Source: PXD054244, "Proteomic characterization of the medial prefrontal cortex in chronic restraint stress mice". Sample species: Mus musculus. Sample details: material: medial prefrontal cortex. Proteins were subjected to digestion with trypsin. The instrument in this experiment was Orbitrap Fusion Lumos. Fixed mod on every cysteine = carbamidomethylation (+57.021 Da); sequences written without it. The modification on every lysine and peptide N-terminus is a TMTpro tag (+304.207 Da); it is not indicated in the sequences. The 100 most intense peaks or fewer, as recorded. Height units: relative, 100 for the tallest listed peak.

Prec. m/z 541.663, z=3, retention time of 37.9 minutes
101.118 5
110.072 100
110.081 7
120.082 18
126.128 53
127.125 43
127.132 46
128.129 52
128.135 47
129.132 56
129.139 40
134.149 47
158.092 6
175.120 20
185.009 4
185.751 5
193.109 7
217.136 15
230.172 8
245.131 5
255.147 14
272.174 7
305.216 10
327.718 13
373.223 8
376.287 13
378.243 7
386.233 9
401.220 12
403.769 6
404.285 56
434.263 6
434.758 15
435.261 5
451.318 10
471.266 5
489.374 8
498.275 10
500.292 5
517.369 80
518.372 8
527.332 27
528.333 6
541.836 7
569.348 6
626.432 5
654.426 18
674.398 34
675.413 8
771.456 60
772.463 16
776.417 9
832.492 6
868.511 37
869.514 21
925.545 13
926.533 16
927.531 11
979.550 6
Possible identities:
1. VLHTPPFGVVPR [confident]
Modifications: only the fixed ones
Formula: C71[13C]7H124N18[15N]2O17
Calculated mass: 1621.9629 Da
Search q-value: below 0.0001
Neutral mass: 1621.967 Da
Residues the ladder does not order: G8-V10
Fragment ions: H immonium 110.07, b2 517.37, y7 771.46, reporter ion 129.13, b1 404.29, reporter ion 126.13, reporter ion 128.13, reporter ion 134.15, reporter ion 128.14, reporter ion 127.13, reporter ion 127.13, reporter ion 129.14, y8 868.51, y6 674.40, y5 527.33, y8 iso1 869.51, y1 175.12, F immonium 120.08, b3 654.43, y7 iso1 772.46, y8^2 434.76, PF-CO internal 217.14, y2-NH3 255.15, a1 376.29, b3^2 327.72, PFGV internal 401.22, PPFGV internal 498.28, tag ion 305.22, y7^2 386.23, a2 489.37, b2 iso1 518.37, y2 272.17, b4^2 378.24, y5 iso1 528.33, y1-NH3 158.09, PF internal 245.13, y8^2 iso1 435.26, PFGVV internal 500.29, a3 626.43